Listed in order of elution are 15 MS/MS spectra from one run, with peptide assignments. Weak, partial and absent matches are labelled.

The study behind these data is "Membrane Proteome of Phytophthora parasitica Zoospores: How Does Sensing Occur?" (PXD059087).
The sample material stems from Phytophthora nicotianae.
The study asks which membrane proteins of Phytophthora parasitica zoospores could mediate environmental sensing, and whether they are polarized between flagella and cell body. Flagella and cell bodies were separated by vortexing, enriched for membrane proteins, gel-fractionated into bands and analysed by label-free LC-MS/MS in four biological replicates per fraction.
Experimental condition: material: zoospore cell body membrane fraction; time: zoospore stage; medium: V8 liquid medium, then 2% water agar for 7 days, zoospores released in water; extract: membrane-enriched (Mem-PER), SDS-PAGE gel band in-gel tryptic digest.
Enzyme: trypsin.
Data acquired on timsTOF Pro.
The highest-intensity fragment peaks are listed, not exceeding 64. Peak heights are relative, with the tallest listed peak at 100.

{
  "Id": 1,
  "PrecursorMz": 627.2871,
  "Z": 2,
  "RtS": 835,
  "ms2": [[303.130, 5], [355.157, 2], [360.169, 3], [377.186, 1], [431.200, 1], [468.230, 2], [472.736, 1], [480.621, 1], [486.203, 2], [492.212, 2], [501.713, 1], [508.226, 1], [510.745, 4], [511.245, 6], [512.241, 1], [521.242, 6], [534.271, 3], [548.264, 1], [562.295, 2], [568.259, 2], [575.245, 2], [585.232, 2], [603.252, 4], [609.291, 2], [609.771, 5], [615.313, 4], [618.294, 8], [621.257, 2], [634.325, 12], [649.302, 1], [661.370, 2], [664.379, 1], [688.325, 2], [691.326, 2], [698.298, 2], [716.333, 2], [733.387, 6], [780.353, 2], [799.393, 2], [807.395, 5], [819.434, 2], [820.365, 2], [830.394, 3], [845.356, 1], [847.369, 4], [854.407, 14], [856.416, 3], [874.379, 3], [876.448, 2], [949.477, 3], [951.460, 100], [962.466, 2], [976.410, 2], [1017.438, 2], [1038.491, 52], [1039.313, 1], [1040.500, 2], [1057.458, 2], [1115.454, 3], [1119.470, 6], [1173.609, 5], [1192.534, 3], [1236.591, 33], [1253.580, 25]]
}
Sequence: TNSPGYIMENK
Est. probability: 60%
Also possible: nothing close
Peak annotations:
951.460 → y_8
1038.491 → y_9
1253.580 → prec
854.407 → y_7
634.325 → y_5
618.294 → prec-H2O^2
521.242 → y_4
303.130 → b_3
510.745 → y_9-H2O^2
847.369 → b_8-NH3
780.353 → y_6-NH3
976.410 → b_9-NH3
568.259 → y_10-NH3^2

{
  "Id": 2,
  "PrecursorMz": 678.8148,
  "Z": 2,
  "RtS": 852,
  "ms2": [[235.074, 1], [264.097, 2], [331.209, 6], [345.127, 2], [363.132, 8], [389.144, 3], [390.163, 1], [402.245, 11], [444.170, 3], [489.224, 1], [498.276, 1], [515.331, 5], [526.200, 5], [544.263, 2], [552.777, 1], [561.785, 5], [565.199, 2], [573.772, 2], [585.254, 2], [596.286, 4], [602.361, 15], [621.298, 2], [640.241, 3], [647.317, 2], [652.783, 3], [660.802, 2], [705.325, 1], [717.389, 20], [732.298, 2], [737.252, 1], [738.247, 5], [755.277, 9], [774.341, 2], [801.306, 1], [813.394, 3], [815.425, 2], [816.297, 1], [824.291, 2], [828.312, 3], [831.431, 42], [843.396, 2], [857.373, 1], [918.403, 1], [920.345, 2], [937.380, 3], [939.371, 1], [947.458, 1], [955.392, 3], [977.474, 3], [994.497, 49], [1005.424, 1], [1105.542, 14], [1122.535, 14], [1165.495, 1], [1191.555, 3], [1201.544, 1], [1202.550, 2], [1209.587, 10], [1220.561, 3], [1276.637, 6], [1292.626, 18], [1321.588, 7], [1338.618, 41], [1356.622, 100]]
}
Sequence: M[Oxidation]SQYNDSIAGVR
Est. probability: 99%
Also possible: nothing close
Peak annotations:
1356.622 → prec
994.497 → y_9
831.431 → y_8
717.389 → y_7
602.361 → y_6
1122.535 → y_10
1105.542 → y_10-NH3
402.245 → y_4
1209.587 → y_11
755.277 → b_6
363.132 → b_3
331.209 → y_3
515.331 → y_5
526.200 → b_4
738.247 → b_6-NH3
561.785 → y_10^2
596.286 → y_11-H2O^2
955.392 → b_8
977.474 → y_9-NH3
640.241 → b_5
937.380 → b_8-H2O
1191.555 → y_11-H2O
824.291 → b_7-H2O
345.127 → b_3-H2O
552.777 → y_10-H2O^2
1165.495 → b_11-NH3
235.074 → b_2
737.252 → b_6-H2O

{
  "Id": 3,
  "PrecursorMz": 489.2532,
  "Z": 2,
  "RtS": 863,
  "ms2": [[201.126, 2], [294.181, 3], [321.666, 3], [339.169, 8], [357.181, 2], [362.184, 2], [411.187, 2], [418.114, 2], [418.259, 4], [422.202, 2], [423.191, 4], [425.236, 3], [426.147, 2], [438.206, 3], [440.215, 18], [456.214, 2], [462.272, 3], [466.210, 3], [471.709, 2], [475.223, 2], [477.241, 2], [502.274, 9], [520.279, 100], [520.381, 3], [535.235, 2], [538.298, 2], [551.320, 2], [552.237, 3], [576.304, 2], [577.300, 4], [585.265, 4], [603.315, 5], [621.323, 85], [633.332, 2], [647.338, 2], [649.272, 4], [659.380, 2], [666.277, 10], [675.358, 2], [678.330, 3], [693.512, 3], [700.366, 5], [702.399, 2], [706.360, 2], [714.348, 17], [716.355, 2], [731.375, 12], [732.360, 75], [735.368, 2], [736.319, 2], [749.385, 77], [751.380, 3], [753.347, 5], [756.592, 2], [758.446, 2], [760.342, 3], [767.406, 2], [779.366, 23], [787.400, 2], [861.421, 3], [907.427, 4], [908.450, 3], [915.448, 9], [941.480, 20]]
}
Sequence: EVQTPEFK
Est. probability: 80%
Also possible: nothing close
Peak annotations:
520.279 → y_4
621.323 → y_5
749.385 → y_6
732.360 → y_6-NH3
440.215 → b_4-H2O
731.375 → y_6-H2O
502.274 → y_4-H2O
339.169 → b_3-H2O
603.315 → y_5-H2O
294.181 → y_2
357.181 → b_3
475.223 → internal TPEF
201.126 → a_2

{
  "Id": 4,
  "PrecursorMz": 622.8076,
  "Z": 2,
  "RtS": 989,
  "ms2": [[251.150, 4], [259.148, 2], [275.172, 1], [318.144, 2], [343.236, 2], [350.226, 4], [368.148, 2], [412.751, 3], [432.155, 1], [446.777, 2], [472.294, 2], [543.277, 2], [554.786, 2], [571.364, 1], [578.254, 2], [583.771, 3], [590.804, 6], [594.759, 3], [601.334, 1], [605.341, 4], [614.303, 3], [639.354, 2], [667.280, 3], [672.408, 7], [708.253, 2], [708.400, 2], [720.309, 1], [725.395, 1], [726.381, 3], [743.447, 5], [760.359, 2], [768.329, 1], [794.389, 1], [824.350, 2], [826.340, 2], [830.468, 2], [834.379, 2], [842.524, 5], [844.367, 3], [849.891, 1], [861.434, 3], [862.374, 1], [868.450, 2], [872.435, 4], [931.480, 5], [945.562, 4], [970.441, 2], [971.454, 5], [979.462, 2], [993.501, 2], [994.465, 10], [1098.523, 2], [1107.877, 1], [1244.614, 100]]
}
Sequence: HLGIM[Oxidation]VGMDQK
Est. probability: 80%
Also possible: HLGIMVGM[Oxidation]DQK, 5%
Peak annotations (top candidate):
1244.614 → prec
994.465 → y_9
590.804 → prec-CH4SO^2
251.150 → b_2
614.303 → prec-NH3^2
760.359 → y_7-CH4SO
578.254 → y_5
970.441 → b_9
1098.523 → b_10
824.350 → y_7
275.172 → y_2

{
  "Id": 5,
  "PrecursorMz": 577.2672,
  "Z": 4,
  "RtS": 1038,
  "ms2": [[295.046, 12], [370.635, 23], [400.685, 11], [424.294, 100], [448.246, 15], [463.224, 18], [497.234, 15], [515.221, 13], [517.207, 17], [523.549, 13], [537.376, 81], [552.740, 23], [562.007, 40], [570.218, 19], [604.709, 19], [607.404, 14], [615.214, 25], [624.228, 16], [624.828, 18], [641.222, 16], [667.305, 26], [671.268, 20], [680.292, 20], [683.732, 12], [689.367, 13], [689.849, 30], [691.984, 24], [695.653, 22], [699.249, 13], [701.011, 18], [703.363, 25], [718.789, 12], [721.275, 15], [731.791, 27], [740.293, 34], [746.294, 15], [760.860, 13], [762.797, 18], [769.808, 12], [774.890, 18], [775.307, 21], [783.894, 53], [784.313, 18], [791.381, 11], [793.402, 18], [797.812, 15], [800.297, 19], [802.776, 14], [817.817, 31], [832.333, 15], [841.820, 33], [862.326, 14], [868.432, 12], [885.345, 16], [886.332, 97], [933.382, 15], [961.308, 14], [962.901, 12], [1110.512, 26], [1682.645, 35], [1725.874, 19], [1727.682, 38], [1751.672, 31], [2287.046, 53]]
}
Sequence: unknown

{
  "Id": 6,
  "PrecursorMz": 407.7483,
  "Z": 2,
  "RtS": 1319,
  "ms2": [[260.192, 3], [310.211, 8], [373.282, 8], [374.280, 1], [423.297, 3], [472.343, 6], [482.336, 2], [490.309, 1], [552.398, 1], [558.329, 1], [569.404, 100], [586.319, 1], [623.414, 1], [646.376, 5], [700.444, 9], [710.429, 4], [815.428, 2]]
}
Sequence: NMPVLIK
Est. probability: 99%
Also possible: nothing close
Peak annotations:
569.404 → y_5
700.444 → y_6
310.211 → internal PVL
373.282 → y_3
423.297 → internal PVLI

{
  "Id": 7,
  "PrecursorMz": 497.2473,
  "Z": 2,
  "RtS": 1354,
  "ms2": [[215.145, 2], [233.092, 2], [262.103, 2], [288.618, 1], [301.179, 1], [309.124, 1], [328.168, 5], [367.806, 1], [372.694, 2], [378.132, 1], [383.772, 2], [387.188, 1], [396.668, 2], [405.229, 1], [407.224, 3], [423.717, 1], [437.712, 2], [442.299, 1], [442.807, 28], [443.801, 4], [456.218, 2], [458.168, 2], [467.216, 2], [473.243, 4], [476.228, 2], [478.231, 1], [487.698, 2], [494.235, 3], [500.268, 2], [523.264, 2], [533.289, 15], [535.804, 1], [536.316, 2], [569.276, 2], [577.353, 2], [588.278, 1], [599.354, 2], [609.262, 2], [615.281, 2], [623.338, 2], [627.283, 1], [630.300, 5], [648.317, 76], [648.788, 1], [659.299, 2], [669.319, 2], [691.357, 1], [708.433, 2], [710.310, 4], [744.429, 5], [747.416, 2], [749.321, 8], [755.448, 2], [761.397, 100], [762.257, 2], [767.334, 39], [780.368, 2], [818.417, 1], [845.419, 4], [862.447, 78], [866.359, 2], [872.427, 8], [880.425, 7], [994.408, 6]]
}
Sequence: MTIDQMVR
Est. probability: 90%
Also possible: nothing close
Peak annotations:
761.397 → y_6
862.447 → y_7
648.317 → y_5
533.289 → y_4
630.300 → y_5-H2O
328.168 → b_3-H2O
845.419 → y_7-NH3
372.694 → y_6-NH3^2
233.092 → b_2
405.229 → y_3

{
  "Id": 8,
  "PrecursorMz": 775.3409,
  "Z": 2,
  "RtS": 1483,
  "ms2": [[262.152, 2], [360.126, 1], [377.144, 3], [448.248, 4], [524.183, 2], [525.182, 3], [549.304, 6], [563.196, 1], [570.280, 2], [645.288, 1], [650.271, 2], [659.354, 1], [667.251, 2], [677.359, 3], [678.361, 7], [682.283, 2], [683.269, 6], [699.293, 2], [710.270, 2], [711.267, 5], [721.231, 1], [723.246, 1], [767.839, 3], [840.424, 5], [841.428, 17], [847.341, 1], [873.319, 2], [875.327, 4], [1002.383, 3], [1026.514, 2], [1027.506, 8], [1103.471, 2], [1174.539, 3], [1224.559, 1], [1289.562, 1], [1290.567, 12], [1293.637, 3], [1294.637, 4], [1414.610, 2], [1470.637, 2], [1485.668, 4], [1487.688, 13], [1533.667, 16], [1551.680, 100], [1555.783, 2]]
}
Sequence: FNDM[Oxidation]WYQTSVSR
Est. probability: 90%
Also possible: nothing close
Peak annotations:
549.304 → y_5
840.424 → y_7
448.248 → y_4
677.359 → y_6
377.144 → b_3
262.152 → y_2
873.319 → b_6
524.183 → b_4
1026.514 → y_8
710.270 → b_5
659.354 → y_6-H2O
360.126 → b_3-NH3

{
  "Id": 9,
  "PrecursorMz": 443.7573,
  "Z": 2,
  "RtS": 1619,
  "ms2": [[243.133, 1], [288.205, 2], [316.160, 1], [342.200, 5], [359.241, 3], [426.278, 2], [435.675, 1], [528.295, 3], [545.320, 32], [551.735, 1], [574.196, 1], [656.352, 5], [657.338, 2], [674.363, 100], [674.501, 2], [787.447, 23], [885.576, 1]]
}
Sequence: VIEWAIR
Est. probability: 95%
Also possible: nothing close
Peak annotations:
674.363 → y_5
545.320 → y_4
787.447 → y_6
656.352 → y_5-H2O
342.200 → b_3
359.241 → y_3
528.295 → y_4-NH3
288.205 → y_2
657.338 → y_5-NH3
243.133 → internal IE

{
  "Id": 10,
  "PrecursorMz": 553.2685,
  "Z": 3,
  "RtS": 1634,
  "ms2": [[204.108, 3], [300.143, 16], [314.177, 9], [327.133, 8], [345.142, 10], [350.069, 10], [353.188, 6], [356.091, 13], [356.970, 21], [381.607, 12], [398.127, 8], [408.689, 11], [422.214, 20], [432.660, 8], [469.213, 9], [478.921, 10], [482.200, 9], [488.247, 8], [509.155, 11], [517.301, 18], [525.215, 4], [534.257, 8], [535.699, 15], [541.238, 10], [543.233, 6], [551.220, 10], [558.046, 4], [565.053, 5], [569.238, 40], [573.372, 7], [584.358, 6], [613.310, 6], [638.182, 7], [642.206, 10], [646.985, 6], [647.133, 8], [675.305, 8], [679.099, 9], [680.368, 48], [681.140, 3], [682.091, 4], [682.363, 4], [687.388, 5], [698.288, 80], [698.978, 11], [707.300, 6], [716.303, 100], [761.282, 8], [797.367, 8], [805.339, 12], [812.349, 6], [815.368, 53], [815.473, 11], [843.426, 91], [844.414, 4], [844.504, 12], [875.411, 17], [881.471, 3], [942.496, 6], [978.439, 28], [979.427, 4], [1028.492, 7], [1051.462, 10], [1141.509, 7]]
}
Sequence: THAGDSFVYYVDVGK
Est. probability: 90%
Also possible: nothing close
Peak annotations:
716.303 → b_7
843.426 → y_7
698.288 → b_7-H2O
815.368 → b_8
680.368 → y_6
569.238 → b_6
978.439 → b_9
422.214 → y_7^2
517.301 → y_5
541.238 → a_6
551.220 → b_6-H2O
482.200 → b_5
327.133 → internal YY
797.367 → b_8-H2O
1141.509 → b_10
942.496 → y_8

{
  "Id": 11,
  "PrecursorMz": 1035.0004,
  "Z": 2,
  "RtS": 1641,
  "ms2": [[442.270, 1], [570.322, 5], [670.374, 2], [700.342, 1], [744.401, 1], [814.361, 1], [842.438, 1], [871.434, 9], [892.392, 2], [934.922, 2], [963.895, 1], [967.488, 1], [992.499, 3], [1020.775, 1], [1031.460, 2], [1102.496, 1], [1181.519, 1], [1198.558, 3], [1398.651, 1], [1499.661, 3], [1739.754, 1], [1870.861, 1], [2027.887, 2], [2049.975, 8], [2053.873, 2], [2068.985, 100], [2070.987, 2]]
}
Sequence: TVLQQPDGGAAC[Carbamidomethyl]PPLMEER
Est. probability: 90%
Also possible: nothing close
Peak annotations:
2068.985 → prec
871.434 → y_7
570.322 → b_5
1499.661 → y_14
1198.558 → b_12
934.922 → y_17^2
1031.460 → y_8
1102.496 → y_9
814.361 → y_15^2
1181.519 → b_12-NH3
442.270 → b_4
967.488 → b_10

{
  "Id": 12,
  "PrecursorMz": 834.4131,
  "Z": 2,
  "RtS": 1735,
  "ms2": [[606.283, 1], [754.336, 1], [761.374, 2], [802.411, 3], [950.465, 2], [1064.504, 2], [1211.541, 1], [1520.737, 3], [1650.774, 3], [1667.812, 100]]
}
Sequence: FPVIM[Oxidation]NPVNAGYSDK
Est. probability: 90%
Also possible: nothing close
Peak annotations:
1667.812 → prec
802.411 → prec-CH4SO^2
1520.737 → y_14
950.465 → y_9
1064.504 → y_10
754.336 → y_7
606.283 → y_11^2
1211.541 → y_11

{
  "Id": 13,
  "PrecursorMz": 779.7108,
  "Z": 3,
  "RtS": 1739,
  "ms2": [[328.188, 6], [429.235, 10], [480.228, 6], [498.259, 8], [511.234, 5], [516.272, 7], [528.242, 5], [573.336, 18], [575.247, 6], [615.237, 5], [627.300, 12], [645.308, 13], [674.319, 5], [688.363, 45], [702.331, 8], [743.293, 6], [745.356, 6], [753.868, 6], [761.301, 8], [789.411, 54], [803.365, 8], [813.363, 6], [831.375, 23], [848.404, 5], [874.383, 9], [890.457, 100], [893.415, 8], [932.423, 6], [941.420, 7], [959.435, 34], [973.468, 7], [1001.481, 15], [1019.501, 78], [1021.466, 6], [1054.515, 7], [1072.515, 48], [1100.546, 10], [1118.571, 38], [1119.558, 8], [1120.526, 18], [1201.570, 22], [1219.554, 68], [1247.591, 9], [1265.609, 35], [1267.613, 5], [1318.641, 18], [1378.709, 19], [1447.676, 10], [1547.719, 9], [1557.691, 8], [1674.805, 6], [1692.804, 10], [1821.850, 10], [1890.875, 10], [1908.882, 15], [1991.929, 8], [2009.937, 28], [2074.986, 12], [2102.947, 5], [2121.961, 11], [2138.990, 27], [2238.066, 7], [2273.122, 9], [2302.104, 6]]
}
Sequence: VVETSEGEQLM[Oxidation]VETTDGDIIR
Est. probability: 99%
Also possible: nothing close
Peak annotations:
890.457 → y_8
1019.501 → y_9
1219.554 → b_11
789.411 → y_7
1072.515 → b_10
688.363 → y_6
1118.571 → y_10
1265.609 → y_11
959.435 → b_9
2009.937 → y_18
2138.990 → y_19
831.375 → b_8
1378.709 → y_12
573.336 → y_5
1318.641 → b_12
1001.481 → y_9-H2O
1908.882 → y_17
645.308 → b_6
2074.986 → y_19-CH4SO
627.300 → b_6-H2O
2121.961 → y_19-NH3
1692.804 → y_15
1821.850 → y_16
429.235 → b_4
1100.546 → y_10-H2O
1447.676 → b_13
1890.875 → y_17-H2O
1247.591 → y_11-H2O
498.259 → b_5-H2O
702.331 → b_7
1991.929 → y_18-H2O
941.420 → b_9-H2O
2238.066 → y_20
516.272 → b_5
1054.515 → b_10-H2O
1674.805 → y_15-H2O
328.188 → b_3
813.363 → b_8-H2O
753.868 → y_13^2
745.356 → y_13-NH3^2

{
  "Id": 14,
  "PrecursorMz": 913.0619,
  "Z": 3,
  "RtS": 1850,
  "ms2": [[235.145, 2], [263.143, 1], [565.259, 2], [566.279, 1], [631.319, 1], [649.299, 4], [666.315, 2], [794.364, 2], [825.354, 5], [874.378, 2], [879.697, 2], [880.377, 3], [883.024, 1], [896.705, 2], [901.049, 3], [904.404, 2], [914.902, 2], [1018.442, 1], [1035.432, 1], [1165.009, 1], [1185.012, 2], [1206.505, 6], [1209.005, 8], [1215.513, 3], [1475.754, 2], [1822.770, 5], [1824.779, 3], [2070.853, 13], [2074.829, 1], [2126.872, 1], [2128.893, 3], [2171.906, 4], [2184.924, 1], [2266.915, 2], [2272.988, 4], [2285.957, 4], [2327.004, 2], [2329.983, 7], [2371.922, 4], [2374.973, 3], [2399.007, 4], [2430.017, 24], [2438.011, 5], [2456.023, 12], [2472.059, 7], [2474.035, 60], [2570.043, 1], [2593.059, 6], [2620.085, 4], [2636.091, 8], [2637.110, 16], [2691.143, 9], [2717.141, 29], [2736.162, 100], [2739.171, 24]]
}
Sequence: unassigned

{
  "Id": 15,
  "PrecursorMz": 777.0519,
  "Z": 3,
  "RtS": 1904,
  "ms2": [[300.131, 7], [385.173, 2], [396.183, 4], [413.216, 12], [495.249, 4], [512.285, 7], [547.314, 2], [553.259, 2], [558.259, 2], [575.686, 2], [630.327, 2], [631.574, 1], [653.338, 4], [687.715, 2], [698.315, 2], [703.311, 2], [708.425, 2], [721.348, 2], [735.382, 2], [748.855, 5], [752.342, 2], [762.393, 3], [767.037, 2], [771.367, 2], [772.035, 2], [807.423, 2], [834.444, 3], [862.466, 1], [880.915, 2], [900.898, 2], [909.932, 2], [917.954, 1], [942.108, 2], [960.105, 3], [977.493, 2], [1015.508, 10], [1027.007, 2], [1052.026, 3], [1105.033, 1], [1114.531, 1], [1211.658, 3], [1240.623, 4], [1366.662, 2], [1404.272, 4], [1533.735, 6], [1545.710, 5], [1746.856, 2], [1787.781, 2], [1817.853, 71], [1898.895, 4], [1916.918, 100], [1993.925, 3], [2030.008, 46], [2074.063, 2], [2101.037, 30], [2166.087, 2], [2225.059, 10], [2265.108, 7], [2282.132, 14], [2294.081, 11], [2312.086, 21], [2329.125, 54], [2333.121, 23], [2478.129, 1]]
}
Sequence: NNAIVGNIGHFDNEIDMAGVTK
Est. probability: 90%
Also possible: nothing close
Peak annotations:
1916.918 → y_18
1817.853 → y_17
2329.125 → prec
2030.008 → y_19
2101.037 → y_20
413.216 → b_4
1015.508 → y_19^2
512.285 → b_5
300.131 → b_3
396.183 → b_4-NH3
1898.895 → y_18-H2O
834.444 → y_8
721.348 → y_7
771.367 → prec-NH3^3
1366.662 → b_13
880.915 → y_16^2